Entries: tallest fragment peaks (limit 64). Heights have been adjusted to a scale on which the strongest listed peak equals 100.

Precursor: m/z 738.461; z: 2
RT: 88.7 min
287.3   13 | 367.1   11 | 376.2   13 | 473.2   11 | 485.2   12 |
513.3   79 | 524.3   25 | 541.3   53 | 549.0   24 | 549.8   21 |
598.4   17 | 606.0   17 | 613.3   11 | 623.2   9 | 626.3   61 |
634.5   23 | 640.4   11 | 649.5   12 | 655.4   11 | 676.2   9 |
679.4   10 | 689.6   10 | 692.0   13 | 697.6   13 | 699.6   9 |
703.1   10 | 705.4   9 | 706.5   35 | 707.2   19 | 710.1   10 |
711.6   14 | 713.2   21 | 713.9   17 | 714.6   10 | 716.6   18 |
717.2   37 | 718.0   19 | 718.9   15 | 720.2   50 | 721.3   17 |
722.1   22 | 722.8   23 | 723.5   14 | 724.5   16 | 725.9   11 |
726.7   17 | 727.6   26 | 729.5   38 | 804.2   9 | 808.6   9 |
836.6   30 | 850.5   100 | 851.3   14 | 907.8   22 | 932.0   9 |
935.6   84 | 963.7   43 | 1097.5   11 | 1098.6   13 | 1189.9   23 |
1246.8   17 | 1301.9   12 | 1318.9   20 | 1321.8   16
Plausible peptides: {"[TMT6plex]-GPELPLVPVK[Acetyl]R": 0.99}
Modifications: a TMT 6/10/11-plex tag on the N-terminus and acetylation on K10
Chemical formula: C66[13C]4H119N16[15N]O17
Share of listed intensity explained: 44%
Cleavages seen: 7 of 10
Organism: Homo sapiens
Identified fragments:
287.3 → b1
485.2 → a3
513.3 → b3
541.3 → y4
598.4 → a4
626.3 → b4
640.4 → y5
705.4 → b5-H2O
723.5 → b5
729.5 → precursor-H2O(2+)
836.6 → b6
850.5 → y7
851.3 → y7 13C
935.6 → b7
963.7 → y8
1189.9 → y10
1301.9 → b10

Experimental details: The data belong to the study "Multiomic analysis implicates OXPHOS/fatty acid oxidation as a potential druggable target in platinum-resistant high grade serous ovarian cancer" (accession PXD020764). Taxon: Homo sapiens. Paired high grade serous ovarian cancer cell lines taken from three patients before and after acquiring platinum resistance were treated with carboplatin (8 and 24 hours) or vehicle, in biological triplicate, and profiled by multiomics to find pathways linked to resistance. These runs are the acetylome of the cell lines, multiplexed as six TMT-10plex groups, each with a pooled bridge channel. Experimental condition: material: cells; health: high grade serous ovarian cancer; extract: acetyl-lysine peptide enrichment (acetylome); multiplexed conditions: cell line pairs (platinum-sensitive and resistant), carboplatin 8 h, 24 h or vehicle, plus bridge channel. Peptides were generated by digestion with trypsin. Fragmentation: CID; instrument: Orbitrap Fusion. Fragment tolerance: 0.5 m/z.